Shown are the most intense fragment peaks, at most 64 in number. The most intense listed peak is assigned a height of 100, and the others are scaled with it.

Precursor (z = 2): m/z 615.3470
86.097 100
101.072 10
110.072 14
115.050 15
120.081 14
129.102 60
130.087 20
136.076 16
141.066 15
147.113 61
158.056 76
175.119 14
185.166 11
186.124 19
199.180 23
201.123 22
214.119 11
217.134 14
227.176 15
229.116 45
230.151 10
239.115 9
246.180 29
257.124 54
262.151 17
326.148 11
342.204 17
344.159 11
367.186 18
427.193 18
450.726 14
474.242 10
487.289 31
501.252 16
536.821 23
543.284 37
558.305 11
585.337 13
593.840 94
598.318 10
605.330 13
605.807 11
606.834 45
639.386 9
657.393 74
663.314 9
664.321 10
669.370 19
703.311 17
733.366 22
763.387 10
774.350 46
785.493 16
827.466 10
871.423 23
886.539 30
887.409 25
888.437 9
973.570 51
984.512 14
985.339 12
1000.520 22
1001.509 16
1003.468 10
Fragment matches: y1 +K = 147.113, y2 +V = 246.180, y6 = 657.393, y7 +K = 785.493, y8 +T = 886.539, y9 +S = 973.570, y9++ = 487.289, y10++ +V = 536.821, b1 +(carb)-N = 158.056, b2 +V = 257.124, b3 +S = 344.159, b8 = 871.423, b9 +I = 984.512, y1-H2O = 129.102, y1-NH3 = 130.087, y6-H2O = 639.386, b2-H2O = 239.115, b3-H2O = 326.148, b4-H2O = 427.193, precursor-NH3++ = 606.834, int(TK) = 230.151, immonium L/I = 86.097
Top hit: (carb)-NVSTKPSNIVK
Est. probability: 0.99
Formula: C52H92N16O18
Precursor mass error: +1.5 ppm
Share of listed intensity explained: 50%
Protein match: E3 ubiquitin-protein ligase RBBP6 (RBBP6, Q7Z6E9)
Protein positions: 1351-1361
Observed mass: 1228.679 Da
Order taken from the database: P6-N8

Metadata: Sample from Homo sapiens. Experimental condition: strain: U2OS; treatment: untreated; time: 0 h; extract: His10-SUMO-2 conjugate purification (denaturing). Proteins were digested with trypsin. Fragmentation type: HCD.